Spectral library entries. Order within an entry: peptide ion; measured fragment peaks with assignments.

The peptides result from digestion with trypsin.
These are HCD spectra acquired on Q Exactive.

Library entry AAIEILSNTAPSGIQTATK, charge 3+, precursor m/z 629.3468
143.081 69 b2
147.065 48
157.097 49 int(PS-CO)
165.076 115
173.129 126
185.092 43 int(PS)
185.128 46 int(AI)
198.087 64
211.144 45
215.140 45 int(IE-CO)
242.113 39 int(PSG)
243.134 149 int(IE)
248.161 54 y2
249.054 43
256.165 120 b3
285.120 71
314.170 54 int(AIE)
325.085 36
327.081 179
327.202 43
343.097 68
344.977 90
345.104 112
347.052 42
353.102 55
356.218 63 int(IEI)
357.214 65 a4
377.211 62
385.209 187 b4
398.200 33
420.245 122 y4
427.255 40 int(AIEI)
451.751 302 y9(2+)
469.241 39
470.295 39 a5
471.141 59
483.258 51 int(PSGIQ)
489.156 35
498.294 140 b5
531.270 33 y5-NH3
539.925 33
548.303 61 y5
593.208 34
611.375 81 b6
626.284 62
637.324 36
655.337 54
698.403 42 b7
718.412 159 y7
738.381 43
753.412 41
756.387 55
805.437 222 y8
858.442 52
884.488 88 y9-H2O
885.469 41 y9-NH3
895.492 59 b9-H2O
902.494 999 y9
913.498 41 b9
973.534 81 y10
975.400 40
1011.307 33
1108.411 35
1235.556 49
Probability correct: 0.99

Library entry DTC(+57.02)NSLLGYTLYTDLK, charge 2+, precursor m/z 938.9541
129.196 125
133.043 190 imm C(cam)
145.413 127
147.113 134 y1
159.101 147
161.077 124
197.713 152
208.813 157
233.703 164
247.109 162
260.195 162 y2
275.081 195 int(C(+57.02)N)
315.161 209
359.101 287 b3-H2O
362.109 198
400.769 188
476.271 369 y4
578.193 265 b5
639.332 234 y5
656.236 291
730.447 632
853.462 390 y7
862.716 222
1043.489 269
1073.557 999 y9
1186.635 599 y10
1513.954 267
Probability correct: 0.99

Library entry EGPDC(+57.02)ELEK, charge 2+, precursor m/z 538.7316
75.055 427
84.044 305 imm E-H2O
84.081 394 imm K-NH3
86.096 600 imm L/I
101.071 207
102.055 314 a1
110.071 166
120.081 123
127.087 146 int(GP-CO)
129.102 542 y1-H2O
130.086 509 y1-NH3
133.043 111 imm C(cam)
136.076 132
141.066 168
147.113 999 y1
155.082 104 int(GP)
156.077 128
159.077 127 a2
169.061 247 b2-H2O
175.119 81
185.092 102 int(PD-CO)
187.071 87 b2
190.065 135
199.071 86
201.033 176
213.086 301 int(PD)
218.059 245
228.098 120
230.113 76
240.135 135
258.145 485 y2-H2O
260.197 167
266.113 338 b3-H2O
270.108 77 int(GPD)
276.156 357 y2
290.081 170 int(C(+57.02)E)
335.135 154
359.265 83
373.117 87 int(PDC(+57.02))
381.140 348 b4-H2O
389.239 265 y3
398.167 184
403.165 113 int(C(+57.02)EL)
405.105 79 int(DC(+57.02)E)
422.233 140
436.695 183 y7-H2O(2+)
445.700 913 y7(2+)
450.162 111
456.745 95
474.212 88 y8(2+)
500.270 112 y4-H2O
502.160 142 int(PDC(+57.02)E)
518.282 217 y4
541.169 72 b5-H2O
561.192 74
579.203 92
645.395 153
678.313 431 y5
760.420 205
775.328 76 y6-H2O
793.339 538 y6
803.320 74
861.467 329
890.391 153 y7
Probability correct: 0.99

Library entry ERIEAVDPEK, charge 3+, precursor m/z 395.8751
84.045 169 imm E-H2O
84.081 427 imm K-NH3
86.097 999 imm L/I
87.056 46
88.039 107 imm D
92.461 42
100.076 49
101.071 90
102.055 206 a1
110.071 161
112.086 41 imm R-NH3
116.071 57
120.081 472
127.087 44
129.103 616 y1-H2O
130.050 85
130.087 186 y1-NH3
132.103 46
136.076 252
143.118 104
147.113 331 y1
156.076 49
157.097 44
159.077 46
163.134 53
173.129 54
175.119 106
181.098 79
187.108 78 y3(2+)
187.144 47
195.089 56
199.108 57 int(PE-CO)
209.092 52 int(PE-H2O)
216.098 52
219.150 57
227.102 164 int(PE)
240.135 55
258.146 62 y2-H2O
260.197 64
268.144 49 b2-H2O
272.124 49
276.157 74 y2
282.120 79
286.148 51 b2
306.702 89
337.190 42
366.208 47
373.210 417 y3
381.225 55 b3-H2O
387.203 47
423.722 79
443.260 44
488.236 128 y4
510.268 102 b4-H2O
528.282 228 b4
563.297 45
571.324 66 a5
581.306 145 b5-H2O
587.313 66 y5
588.305 67
596.307 63
599.317 318 b5
658.341 42 y6
1099.284 41
Probability correct: 0.99